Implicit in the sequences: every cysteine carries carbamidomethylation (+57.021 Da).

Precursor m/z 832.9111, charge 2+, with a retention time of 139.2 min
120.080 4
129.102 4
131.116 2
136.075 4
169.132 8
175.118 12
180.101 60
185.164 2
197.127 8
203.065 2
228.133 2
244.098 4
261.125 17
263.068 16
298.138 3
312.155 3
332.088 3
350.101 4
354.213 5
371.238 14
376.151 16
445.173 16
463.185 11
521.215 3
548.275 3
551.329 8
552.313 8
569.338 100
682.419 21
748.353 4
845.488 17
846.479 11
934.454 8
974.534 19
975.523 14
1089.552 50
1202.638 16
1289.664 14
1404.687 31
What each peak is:
- 175.118: y1
- 371.238: y3
- 569.338: y5
- 682.419: y6
- 845.488: y7
- 974.534: y8
- 1089.552: y9
- 1202.638: y10
- 1289.664: y11
- 1404.687: y12
- 261.125: b2
- 376.151: b3
- 463.185: b4
- 354.213: y3-NH3
- 551.329: y5-H2O
- 552.313: y5-NH3
- 197.127: b2-CH4SO
- 312.155: b3-CH4SO
- 445.173: b4-H2O
- 203.065: int. DS
- 263.068: int. M(ox)D
- 332.088: int. M(ox)DS-H2O
- 350.101: int. M(ox)DS
- 136.075: imm(Y)
Suggested sequence: LM(ox)DSIDEYIPTPVR
Probability correct: 99%
Other possibilities: -
Chemical formula: C73H117N17O25S
Monoisotopic mass: 1663.8127 Da
Mass error: -3.0 ppm
Bond coverage: 10 of 13
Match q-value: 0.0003
Precursor neutral mass: 1663.808 Da
Residues the ladder does not order: L1-M2, P10-T11, P12-V13

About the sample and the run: The digesting enzyme was trypsin. Spectrometer: Orbitrap Fusion.